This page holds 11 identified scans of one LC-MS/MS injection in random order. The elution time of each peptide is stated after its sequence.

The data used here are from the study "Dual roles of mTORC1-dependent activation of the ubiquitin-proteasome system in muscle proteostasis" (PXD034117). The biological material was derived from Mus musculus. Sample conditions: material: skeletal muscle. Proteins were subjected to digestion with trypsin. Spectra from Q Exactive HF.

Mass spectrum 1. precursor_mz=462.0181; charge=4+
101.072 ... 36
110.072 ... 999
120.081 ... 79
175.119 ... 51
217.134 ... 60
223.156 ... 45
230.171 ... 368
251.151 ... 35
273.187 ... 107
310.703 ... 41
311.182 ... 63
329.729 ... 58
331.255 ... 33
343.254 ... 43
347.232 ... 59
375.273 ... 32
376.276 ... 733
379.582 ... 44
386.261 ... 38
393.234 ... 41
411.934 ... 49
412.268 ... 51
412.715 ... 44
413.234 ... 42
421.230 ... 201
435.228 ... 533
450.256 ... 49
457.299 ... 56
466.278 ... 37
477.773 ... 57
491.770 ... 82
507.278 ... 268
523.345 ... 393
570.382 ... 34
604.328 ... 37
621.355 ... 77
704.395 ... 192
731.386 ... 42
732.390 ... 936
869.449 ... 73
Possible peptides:
* (+229.16)-YGGPQHIVGSPFK(+229.16) (prob. 0.99)
Identified fragments: 101.072 -> Q immonium, 110.072 -> H immonium, 120.081 -> F immonium, 223.156 -> HI-CO internal, 230.171 -> intact tag, 251.151 -> HI internal, 310.703 -> y3++, 376.276 -> y1, 393.234 -> b1, 435.228 -> b6++, 450.256 -> b2, 491.770 -> b7++, 507.278 -> b3, 523.345 -> y2, 604.328 -> b4, 704.395 -> a5, 732.390 -> b5, 869.449 -> b6
tR = 43.0 min

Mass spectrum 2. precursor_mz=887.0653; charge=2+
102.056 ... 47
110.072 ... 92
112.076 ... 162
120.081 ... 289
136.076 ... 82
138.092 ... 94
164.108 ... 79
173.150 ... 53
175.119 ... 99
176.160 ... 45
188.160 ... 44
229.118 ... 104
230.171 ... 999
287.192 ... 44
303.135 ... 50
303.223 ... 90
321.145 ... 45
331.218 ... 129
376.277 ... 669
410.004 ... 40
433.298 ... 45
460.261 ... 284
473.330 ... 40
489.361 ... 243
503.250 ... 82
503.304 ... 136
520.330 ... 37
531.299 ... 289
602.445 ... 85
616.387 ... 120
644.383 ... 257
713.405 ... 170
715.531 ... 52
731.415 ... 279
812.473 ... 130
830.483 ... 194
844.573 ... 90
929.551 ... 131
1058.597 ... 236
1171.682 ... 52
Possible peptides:
* (+229.16)-TEALSVVELLLK(+229.16) (prob. 0.99)
Identified fragments: 102.056 -> E immonium, 229.118 -> VE internal, 230.171 -> intact tag, 303.223 -> a1, 331.218 -> b1, 376.277 -> y1, 460.261 -> b2, 489.361 -> y2, 503.304 -> a3, 531.299 -> b3, 602.445 -> y3, 616.387 -> a4, 644.383 -> b4, 713.405 -> b5-H2O, 715.531 -> y4, 731.415 -> b5, 812.473 -> b6-H2O, 830.483 -> b6, 844.573 -> y5, 929.551 -> b7, 1058.597 -> b8, 1171.682 -> b9
tR = 98.3 min

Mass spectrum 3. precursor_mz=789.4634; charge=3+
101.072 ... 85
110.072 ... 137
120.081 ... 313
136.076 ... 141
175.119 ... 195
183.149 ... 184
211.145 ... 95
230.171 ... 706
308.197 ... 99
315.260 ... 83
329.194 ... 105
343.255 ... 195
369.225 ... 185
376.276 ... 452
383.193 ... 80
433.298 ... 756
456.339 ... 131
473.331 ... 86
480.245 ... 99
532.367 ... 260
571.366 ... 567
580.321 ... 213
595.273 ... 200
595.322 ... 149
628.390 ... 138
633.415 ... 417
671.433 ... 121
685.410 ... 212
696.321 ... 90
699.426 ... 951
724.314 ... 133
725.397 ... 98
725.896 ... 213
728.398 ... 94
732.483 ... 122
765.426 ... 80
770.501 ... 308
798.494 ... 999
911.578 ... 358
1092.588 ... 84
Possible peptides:
* (+229.16)-LLDQVIPPIGDDEVTVGK(+229.16) (prob. 0.99)
Identified fragments: 101.072 -> Q immonium, 183.149 -> IP-CO internal, 211.145 -> IP internal, 230.171 -> intact tag, 308.197 -> IPP internal, 315.260 -> a1, 343.255 -> b1, 376.276 -> y1, 383.193 -> PIGD internal, 433.298 -> y2, 456.339 -> b2, 480.245 -> PPIGD internal, 532.367 -> y3, 571.366 -> b3, 595.273 -> PPIGDD internal, 633.415 -> y4, 671.433 -> a4, 699.426 -> b4, 728.398 -> y12++, 732.483 -> y5, 770.501 -> a5, 798.494 -> b5, 911.578 -> b6
tR = 87.6 min

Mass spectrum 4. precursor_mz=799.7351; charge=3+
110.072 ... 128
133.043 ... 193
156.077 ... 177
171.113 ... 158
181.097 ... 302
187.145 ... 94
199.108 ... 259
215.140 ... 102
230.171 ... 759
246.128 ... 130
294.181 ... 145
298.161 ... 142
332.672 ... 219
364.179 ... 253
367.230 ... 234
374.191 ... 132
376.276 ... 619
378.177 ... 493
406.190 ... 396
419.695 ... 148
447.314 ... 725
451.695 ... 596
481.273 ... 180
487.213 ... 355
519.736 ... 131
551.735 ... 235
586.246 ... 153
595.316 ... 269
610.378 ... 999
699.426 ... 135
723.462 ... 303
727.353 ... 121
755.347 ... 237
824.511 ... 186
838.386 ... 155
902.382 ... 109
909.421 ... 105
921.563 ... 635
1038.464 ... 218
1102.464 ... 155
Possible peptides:
* (+229.16)-HNNC(+57.02)M(+15.99)AEC(+57.02)LTPTIYAK(+229.16) (prob. 0.99)
Identified fragments: 110.072 -> H immonium, 133.043 -> C(cam) immonium, 171.113 -> TP-CO internal, 181.097 -> TP-H2O internal, 187.145 -> LT-CO internal, 199.108 -> TP internal, 215.140 -> LT internal, 230.171 -> intact tag, 298.161 -> b3++, 367.230 -> b1, 376.276 -> y1, 378.177 -> b4++, 447.314 -> y2, 451.695 -> b5++, 481.273 -> b2, 487.213 -> b6++, 551.735 -> b7++, 595.316 -> b3, 610.378 -> y3, 723.462 -> y4, 727.353 -> a4, 755.347 -> b4, 824.511 -> y5, 838.386 -> b5-CH4SO, 902.382 -> b5, 909.421 -> b6-CH4SO, 921.563 -> y6, 1038.464 -> b7-CH4SO, 1102.464 -> b7
tR = 47.1 min

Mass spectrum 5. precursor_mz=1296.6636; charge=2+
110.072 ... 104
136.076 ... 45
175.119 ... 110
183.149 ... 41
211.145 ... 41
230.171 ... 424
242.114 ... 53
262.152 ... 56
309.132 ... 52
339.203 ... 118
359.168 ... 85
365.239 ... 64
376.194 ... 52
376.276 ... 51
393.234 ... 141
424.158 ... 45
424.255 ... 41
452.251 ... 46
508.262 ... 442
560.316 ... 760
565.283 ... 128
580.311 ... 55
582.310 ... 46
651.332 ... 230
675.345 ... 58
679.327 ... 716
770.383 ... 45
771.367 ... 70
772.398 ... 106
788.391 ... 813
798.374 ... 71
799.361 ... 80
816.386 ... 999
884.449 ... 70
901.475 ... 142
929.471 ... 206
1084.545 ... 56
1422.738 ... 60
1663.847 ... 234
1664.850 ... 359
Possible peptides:
* (+229.16)-YDGNHIPGSPLQFYVDAINSR (prob. 0.99)
Identified fragments: 110.072 -> H immonium, 136.076 -> Y immonium, 175.119 -> y1, 183.149 -> IP-CO internal, 211.145 -> IP internal, 230.171 -> intact tag, 242.114 -> PGS internal, 262.152 -> y2, 309.132 -> GNH internal, 339.203 -> PLQ internal, 359.168 -> y3-NH3, 365.239 -> a1, 376.194 -> y3, 393.234 -> b1, 424.158 -> DGNH internal, 452.251 -> PGSPL internal, 508.262 -> b2, 560.316 -> y5, 565.283 -> b3, 580.311 -> PGSPLQ internal, 651.332 -> a4, 675.345 -> y6, 679.327 -> b4, 788.391 -> a5, 798.374 -> b5-H2O, 799.361 -> b5-NH3, 816.386 -> b5, 901.475 -> a6, 929.471 -> b6, 1084.545 -> y9, 1422.738 -> y12, 1663.847 -> y15, 1664.850 -> y15 13C
tR = 76.5 min

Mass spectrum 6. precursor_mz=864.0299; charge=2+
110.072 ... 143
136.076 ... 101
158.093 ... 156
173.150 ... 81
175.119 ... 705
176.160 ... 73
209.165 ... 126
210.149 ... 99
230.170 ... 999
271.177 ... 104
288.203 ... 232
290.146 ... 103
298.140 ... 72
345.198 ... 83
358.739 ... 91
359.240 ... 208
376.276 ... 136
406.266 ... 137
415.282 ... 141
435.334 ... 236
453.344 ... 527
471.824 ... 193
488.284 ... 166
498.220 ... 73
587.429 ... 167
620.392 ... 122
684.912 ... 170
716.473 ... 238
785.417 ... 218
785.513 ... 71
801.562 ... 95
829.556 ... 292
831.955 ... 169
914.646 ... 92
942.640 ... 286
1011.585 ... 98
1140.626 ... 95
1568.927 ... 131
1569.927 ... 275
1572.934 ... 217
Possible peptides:
* (+229.16)-K(+229.16)ELIPAEEALR (prob. 0.99)
Identified fragments: 158.093 -> y1-NH3, 175.119 -> y1, 230.170 -> intact tag, 271.177 -> y2-NH3, 288.203 -> y2, 298.140 -> PAE internal, 359.240 -> y3, 488.284 -> y4, 498.220 -> PAEEA internal, 587.429 -> b1, 620.392 -> b7++, 684.912 -> b8++, 716.473 -> b2, 785.417 -> y7, 801.562 -> a3, 829.556 -> b3, 914.646 -> a4, 942.640 -> b4, 1011.585 -> y9, 1140.626 -> y10
tR = 50.1 min

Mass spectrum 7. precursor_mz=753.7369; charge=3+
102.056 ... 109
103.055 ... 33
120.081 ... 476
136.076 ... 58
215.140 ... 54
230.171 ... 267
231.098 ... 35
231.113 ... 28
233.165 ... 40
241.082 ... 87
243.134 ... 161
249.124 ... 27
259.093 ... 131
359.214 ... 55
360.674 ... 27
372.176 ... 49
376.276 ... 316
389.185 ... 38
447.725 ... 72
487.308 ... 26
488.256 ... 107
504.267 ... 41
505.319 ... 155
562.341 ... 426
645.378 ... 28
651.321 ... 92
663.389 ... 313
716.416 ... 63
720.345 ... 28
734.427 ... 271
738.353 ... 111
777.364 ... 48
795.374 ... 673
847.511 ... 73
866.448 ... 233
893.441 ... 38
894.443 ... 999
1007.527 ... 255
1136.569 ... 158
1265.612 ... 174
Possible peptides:
* (+229.16)-EEYSGVIEEFLATGEK(+229.16) (prob. 0.99)
Identified fragments: 102.056 -> E immonium, 120.081 -> F immonium, 136.076 -> Y immonium, 215.140 -> IE-CO internal, 230.171 -> intact tag, 231.098 -> EE-CO internal, 241.082 -> EE-H2O internal, 243.134 -> IE internal, 259.093 -> EE internal, 359.214 -> b1, 372.176 -> IEE internal, 376.276 -> y1, 487.308 -> y2-H2O, 488.256 -> b2, 505.319 -> y2, 562.341 -> y3, 645.378 -> y4-H2O, 651.321 -> b3, 663.389 -> y4, 716.416 -> y5-H2O, 720.345 -> b4-H2O, 734.427 -> y5, 738.353 -> b4, 777.364 -> b5-H2O, 795.374 -> b5, 847.511 -> y6, 866.448 -> a6, 894.443 -> b6, 1007.527 -> b7, 1136.569 -> b8, 1265.612 -> b9
tR = 87.4 min

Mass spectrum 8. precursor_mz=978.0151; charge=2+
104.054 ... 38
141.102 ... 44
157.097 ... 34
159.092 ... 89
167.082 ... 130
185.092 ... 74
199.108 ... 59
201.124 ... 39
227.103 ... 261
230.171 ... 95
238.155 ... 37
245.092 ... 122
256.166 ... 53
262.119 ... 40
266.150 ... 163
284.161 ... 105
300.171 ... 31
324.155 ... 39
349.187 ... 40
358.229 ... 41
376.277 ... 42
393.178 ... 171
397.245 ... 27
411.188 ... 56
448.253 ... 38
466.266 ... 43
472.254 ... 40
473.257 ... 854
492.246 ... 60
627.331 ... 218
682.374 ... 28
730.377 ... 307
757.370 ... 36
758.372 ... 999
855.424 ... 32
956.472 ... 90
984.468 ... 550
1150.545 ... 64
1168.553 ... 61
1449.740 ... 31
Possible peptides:
* (+229.16)-GADPGMPEPSVLSLLWG (prob. 0.99)
Identified fragments: 104.054 -> M immonium, 157.097 -> PS-CO internal, 159.092 -> W immonium, 167.082 -> PS-H2O internal, 185.092 -> PS internal, 199.108 -> PE-CO internal, 201.124 -> LS internal, 227.103 -> PE internal, 230.171 -> intact tag, 262.119 -> y2, 266.150 -> PSV-H2O internal, 284.161 -> PSV internal, 300.171 -> LW internal, 324.155 -> PEP internal, 358.229 -> b2, 397.245 -> PSVL internal, 411.188 -> PEPS internal, 473.257 -> b3, 627.331 -> b5, 730.377 -> a6, 758.372 -> b6, 855.424 -> b7, 956.472 -> a8, 984.468 -> b8, 1150.545 -> b10-H2O, 1168.553 -> b10
tR = 99.2 min

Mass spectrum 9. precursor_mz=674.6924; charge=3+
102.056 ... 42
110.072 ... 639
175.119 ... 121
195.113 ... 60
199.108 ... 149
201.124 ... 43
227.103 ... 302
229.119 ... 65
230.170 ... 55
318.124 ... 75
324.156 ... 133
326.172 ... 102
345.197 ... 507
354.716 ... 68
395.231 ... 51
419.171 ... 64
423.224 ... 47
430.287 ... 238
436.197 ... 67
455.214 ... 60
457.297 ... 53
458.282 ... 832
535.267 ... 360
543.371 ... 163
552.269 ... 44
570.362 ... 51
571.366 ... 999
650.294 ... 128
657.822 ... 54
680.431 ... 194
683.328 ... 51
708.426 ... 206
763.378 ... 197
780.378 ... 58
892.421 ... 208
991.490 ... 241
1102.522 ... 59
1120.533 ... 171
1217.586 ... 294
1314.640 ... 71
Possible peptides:
* (+229.16)-DILHPPEVELDVTC(+57.02)R (prob. 0.99)
Identified fragments: 102.056 -> E immonium, 110.072 -> H immonium, 175.119 -> y1, 195.113 -> PP internal, 199.108 -> PE-CO internal, 201.124 -> VT internal, 227.103 -> PE internal, 229.119 -> EV internal, 230.170 -> intact tag, 318.124 -> y2-NH3, 324.156 -> PPE internal, 326.172 -> PEV internal, 345.197 -> b1, 354.716 -> b4++, 419.171 -> y3-NH3, 423.224 -> PPEV internal, 430.287 -> a2, 436.197 -> y3, 455.214 -> PEVE internal, 458.282 -> b2, 535.267 -> y4, 543.371 -> a3, 552.269 -> PPEVE internal, 571.366 -> b3, 650.294 -> y5, 657.822 -> y11++, 680.431 -> a4, 683.328 -> PEVELD internal, 708.426 -> b4, 763.378 -> y6, 892.421 -> y7, 991.490 -> y8, 1102.522 -> y9-H2O, 1120.533 -> y9, 1217.586 -> y10, 1314.640 -> y11
tR = 62.7 min

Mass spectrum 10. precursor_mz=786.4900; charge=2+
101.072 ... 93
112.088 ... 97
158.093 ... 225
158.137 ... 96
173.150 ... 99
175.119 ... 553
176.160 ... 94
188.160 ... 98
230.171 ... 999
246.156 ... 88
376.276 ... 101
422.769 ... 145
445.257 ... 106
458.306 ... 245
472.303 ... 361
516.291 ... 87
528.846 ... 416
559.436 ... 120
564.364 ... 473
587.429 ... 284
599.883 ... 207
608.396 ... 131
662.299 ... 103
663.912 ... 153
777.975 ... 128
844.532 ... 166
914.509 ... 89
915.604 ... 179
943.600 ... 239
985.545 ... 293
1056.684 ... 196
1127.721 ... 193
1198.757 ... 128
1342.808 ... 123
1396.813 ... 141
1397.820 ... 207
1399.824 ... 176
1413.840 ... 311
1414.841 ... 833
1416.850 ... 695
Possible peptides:
* (+229.16)-K(+229.16)AEGVLAAQAR (prob. 0.99)
Identified fragments: 101.072 -> Q immonium, 112.088 -> R-NH3 immonium, 158.093 -> y1-NH3, 175.119 -> y1, 230.171 -> intact tag, 246.156 -> y2, 445.257 -> y4, 472.303 -> b5++, 516.291 -> y5, 528.846 -> b6++, 559.436 -> a1, 564.364 -> b7++, 587.429 -> b1, 599.883 -> b8++, 663.912 -> b9++, 777.975 -> precursor-NH3++, 844.532 -> b4, 914.509 -> y9, 915.604 -> a5, 943.600 -> b5, 985.545 -> y10, 1056.684 -> b6, 1127.721 -> b7, 1198.757 -> b8
tR = 28.7 min

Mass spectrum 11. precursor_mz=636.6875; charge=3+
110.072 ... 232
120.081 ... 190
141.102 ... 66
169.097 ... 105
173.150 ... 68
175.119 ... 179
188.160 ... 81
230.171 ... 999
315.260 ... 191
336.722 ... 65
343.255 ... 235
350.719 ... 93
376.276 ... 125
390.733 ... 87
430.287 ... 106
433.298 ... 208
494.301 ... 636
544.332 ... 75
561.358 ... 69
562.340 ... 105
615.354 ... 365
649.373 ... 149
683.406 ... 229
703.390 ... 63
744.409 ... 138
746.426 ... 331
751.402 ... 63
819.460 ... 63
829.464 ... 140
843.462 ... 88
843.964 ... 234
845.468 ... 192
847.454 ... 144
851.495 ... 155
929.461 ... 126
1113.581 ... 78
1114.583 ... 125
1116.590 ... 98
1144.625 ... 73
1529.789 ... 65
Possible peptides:
* (+229.16)-ISNRPAFM(+15.99)PSEGK(+229.16) (prob. 0.99)
Identified fragments: 120.081 -> F immonium, 230.171 -> intact tag, 315.260 -> a1, 343.255 -> b1, 350.719 -> b4++, 376.276 -> y1, 390.733 -> b5-NH3++, 430.287 -> b2, 433.298 -> y2, 544.332 -> b3, 562.340 -> y3, 615.354 -> precursor-CH4SO+++, 649.373 -> y4, 683.406 -> b4-NH3, 746.426 -> y5, 829.464 -> y6-CH4SO, 851.495 -> b6-NH3, 1144.625 -> b8-H2O
tR = 32.7 min